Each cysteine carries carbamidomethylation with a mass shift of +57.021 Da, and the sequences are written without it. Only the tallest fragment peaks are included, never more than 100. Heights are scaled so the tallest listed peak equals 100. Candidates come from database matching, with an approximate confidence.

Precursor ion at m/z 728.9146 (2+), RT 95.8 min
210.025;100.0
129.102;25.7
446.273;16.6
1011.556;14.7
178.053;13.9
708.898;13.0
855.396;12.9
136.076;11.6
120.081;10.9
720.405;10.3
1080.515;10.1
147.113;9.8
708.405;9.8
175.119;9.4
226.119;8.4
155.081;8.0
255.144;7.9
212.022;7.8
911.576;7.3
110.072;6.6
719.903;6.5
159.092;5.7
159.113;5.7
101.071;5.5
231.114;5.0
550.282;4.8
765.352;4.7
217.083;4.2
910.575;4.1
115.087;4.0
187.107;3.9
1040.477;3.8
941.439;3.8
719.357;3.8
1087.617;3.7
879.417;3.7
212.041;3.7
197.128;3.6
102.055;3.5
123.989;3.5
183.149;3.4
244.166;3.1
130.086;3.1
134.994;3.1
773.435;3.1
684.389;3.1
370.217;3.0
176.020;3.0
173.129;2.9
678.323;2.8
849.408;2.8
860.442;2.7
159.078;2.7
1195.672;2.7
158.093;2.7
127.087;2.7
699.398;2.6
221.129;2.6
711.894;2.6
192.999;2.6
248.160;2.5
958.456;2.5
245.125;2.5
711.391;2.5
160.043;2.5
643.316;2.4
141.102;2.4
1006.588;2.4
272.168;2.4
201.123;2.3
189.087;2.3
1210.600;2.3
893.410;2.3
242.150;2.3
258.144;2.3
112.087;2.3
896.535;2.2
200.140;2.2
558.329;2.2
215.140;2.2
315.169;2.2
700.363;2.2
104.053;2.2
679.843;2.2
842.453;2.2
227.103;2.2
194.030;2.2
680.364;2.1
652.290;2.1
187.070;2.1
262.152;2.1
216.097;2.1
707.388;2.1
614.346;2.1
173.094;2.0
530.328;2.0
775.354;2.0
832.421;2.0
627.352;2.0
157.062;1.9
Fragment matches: 112.087 = immonium R-NH3; 129.102 = a2; 158.093 = y1-NH3; 175.119 = y1; 245.125 = y2-NH3; 262.152 = y2; 370.217 = b4; 446.273 = y4; 684.389 = b7; 719.903 = p-H2O++; 720.405 = p-NH3++; 896.535 = b9; 1011.556 = b10; 1087.617 = y10; 1195.672 = b12
Rank 1: VGGRNTVLVDALSR (prob. 90%)
Mods: none
Chemical formula: C61H109N21O20
Calculated mass: 1455.8158 Da
Matched intensity: 20%
Backbone bonds with an ion: 6 of 13
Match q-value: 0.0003

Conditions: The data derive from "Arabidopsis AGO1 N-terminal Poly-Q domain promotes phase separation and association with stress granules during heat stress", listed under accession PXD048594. Species of origin: Arabidopsis thaliana. Conditions of this sample: material: seedlings, GFP immunoprecipitate. Digested with trypsin. The peptides were measured on Q Exactive Plus.